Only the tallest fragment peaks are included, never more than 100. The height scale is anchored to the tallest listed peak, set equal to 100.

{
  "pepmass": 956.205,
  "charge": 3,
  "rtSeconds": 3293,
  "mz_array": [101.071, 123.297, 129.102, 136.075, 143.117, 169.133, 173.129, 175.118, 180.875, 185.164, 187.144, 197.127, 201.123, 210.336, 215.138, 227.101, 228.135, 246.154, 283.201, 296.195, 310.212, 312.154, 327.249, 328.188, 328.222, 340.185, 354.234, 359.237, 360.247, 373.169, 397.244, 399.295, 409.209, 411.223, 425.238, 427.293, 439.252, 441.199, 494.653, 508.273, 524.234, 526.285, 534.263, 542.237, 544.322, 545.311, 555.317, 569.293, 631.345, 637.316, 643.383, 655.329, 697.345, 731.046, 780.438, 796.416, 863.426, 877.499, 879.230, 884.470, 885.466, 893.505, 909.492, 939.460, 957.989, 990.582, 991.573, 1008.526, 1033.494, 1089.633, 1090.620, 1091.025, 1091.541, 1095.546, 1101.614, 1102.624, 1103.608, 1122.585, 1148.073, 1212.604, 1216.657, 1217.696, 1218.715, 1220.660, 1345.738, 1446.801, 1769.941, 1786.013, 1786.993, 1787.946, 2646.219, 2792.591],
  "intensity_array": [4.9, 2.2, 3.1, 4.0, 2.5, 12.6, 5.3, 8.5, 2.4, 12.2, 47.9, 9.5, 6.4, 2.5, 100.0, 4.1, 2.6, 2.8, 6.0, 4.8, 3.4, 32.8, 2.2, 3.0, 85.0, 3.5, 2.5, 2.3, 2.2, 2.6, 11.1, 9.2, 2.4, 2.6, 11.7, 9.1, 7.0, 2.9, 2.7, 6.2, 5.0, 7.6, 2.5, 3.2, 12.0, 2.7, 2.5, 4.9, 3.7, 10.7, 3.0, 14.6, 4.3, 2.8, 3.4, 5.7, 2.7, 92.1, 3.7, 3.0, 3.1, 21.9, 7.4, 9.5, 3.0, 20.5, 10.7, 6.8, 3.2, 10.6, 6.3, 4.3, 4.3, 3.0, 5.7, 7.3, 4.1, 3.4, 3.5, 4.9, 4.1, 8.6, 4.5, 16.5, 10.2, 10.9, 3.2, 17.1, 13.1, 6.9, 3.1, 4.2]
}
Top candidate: TILVPVDITEPELTQQVIPHVNALAR - 0.99
Elemental formula: C129H216N34O39; Calculated mass: 2865.5964 Da; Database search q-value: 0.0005; Measured neutral mass: 2865.593 Da; Stretches of unproven order: T1-I2, P5-V6, D7-E10, P11-L13, T14-Q15, N22-A23
Ions assigned:
* 101.071 = Imm-Q
* 175.118 = y1
* 187.144 = a2
* 197.127 = b2-H2O
* 215.138 = b2
* 227.101 = internal EP
* 228.135 = internal QV
* 246.154 = y2
* 296.195 = internal VPV
* 310.212 = b3-H2O
* 312.154 = internal PVD
* 328.188 = internal VDI
* 328.222 = b3
* 340.185 = internal PEL
* 359.237 = y3
* 399.295 = a4
* 411.223 = internal VPVD
* 425.238 = internal PVDI
* 427.293 = b4
* 439.252 = y8 2+
* 526.285 = internal PVDIT
* 544.322 = y5
* 569.293 = internal PELTQ
* 643.383 = y6
* 655.329 = internal PVDITE
* 697.345 = internal PELTQQ
* 780.438 = y7
* 877.499 = y8
* 893.505 = y16 2+
* 990.582 = y9
* 1089.633 = y10
* 1103.608 = b20-H2O 2+
* 1122.585 = y20 2+
* 1217.696 = y11
* 1220.660 = y22 2+
* 1446.801 = y13
* 1786.013 = y16

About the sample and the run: Enzymatic digestion was performed using trypsin. Tandem mass spectra were obtained on Q Exactive HF-X.